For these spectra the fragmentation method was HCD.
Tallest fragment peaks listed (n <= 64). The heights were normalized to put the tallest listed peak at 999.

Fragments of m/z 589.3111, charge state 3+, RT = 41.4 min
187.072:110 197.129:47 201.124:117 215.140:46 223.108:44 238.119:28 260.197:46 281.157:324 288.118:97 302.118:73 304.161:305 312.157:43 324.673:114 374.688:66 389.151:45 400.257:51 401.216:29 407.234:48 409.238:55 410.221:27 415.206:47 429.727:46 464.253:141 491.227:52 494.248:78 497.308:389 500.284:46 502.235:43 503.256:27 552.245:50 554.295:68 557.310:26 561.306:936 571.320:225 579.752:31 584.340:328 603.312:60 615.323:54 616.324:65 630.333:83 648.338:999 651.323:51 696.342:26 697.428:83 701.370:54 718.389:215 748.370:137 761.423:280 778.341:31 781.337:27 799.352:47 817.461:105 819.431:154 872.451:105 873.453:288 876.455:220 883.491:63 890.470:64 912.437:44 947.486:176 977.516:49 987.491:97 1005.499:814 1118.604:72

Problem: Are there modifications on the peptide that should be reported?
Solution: Yes. Modification(s): oxidation on M15.

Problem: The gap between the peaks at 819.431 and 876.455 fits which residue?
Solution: Difference 57.024, in line with glycine (G) (residue mass 57.021).

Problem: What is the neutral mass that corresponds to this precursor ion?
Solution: 1764.911 Da, found by subtracting 1.00728 from the m/z and multiplying the difference by 3.

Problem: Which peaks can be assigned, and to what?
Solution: 187.072 -> int(GE), 201.124 -> int(VT), 260.197 -> y2, 281.157 -> y5^2+, 288.118 -> int(TGE), 302.118 -> int(PGM(+15.99)), 324.673 -> y6^2+, 389.151 -> int(SPGM(+15.99)), 400.257 -> y4-CH4SO, 401.216 -> b8-H2O^2+, 407.234 -> y3, 410.221 -> b8^2+, 429.727 -> b9-H2O^2+, 464.253 -> y4, 494.248 -> b10-H2O^2+, 497.308 -> y5-CH4SO, 500.284 -> b5, 503.256 -> b10^2+, 554.295 -> b6-NH3, 561.306 -> y5, 571.320 -> b6, 584.340 -> y6-CH4SO, 603.312 -> b12^2+, 630.333 -> y6-H2O, 648.338 -> y6, 697.428 -> y7-CH4SO, 718.389 -> b7, 761.423 -> y7, 819.431 -> b8, 872.451 -> y8-H2O, 876.455 -> b9, 883.491 -> y9-CH4SO, 890.470 -> y8, 947.486 -> y9, 987.491 -> b10-H2O, 1005.499 -> b10

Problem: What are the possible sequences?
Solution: KVTNGAFTGEISPGM(+15.99)IK
Match confidence: 99%
Competing matches: none in contention

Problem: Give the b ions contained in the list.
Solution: b5, b6, b7, b8, b9, b10 and b12.

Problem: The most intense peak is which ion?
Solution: m/z: 648.338 | Ion: y6 | Description: the last 6 residues (SPGMIK), charge 1+

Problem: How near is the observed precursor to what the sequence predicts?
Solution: Theory gives m/z 589.3100; the error is then +2.0 ppm.